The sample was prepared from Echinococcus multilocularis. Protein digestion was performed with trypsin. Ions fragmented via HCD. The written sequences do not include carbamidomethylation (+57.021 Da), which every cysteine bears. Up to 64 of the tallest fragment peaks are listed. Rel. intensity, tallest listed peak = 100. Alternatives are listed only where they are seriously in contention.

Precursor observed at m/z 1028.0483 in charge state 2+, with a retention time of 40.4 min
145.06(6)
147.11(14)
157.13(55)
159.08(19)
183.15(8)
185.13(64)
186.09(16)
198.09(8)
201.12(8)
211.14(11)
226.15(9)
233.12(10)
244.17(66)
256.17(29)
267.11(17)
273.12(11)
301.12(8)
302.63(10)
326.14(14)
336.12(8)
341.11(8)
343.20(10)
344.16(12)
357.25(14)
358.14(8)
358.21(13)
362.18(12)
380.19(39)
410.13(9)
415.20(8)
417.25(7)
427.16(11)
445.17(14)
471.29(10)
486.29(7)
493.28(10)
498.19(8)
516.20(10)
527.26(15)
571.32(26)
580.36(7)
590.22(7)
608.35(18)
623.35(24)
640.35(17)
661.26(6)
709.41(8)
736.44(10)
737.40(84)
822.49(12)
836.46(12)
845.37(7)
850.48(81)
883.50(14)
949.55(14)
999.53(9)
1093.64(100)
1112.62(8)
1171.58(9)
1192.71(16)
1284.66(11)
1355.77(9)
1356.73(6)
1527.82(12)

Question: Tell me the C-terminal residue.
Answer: The residue is lysine (K).

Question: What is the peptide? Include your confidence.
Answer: AIASGQGDYVPIFLHEIPK
Assignment confidence: firm

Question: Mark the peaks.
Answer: y9 at 1093.64; internal PIFLHE at 737.40; y2 at 244.17; b2 at 185.13; a2 at 157.13; internal LHE at 380.19; b3 at 256.17; y5 at 623.35; internal PIFLH at 608.35; y10 at 1192.71; internal FLHE at 527.26; y3 at 357.25; y1 at 147.11; y7 at 883.50; internal PIF at 358.21; y13 at 1527.82; internal LHE-H2O at 362.18; internal ASGQ at 344.16; internal SGQ at 273.12; b4 at 343.20; internal PIFL at 471.29; y6 at 736.44; internal LHEI at 493.28; y2-H2O at 226.15; y11 at 1355.77; internal QGD at 301.12; internal GDY at 336.12; internal GQGD at 358.14; b9-H2O at 845.37; y4 at 486.29

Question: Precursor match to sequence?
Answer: Computed m/z 1028.0491, giving -0.8 ppm error.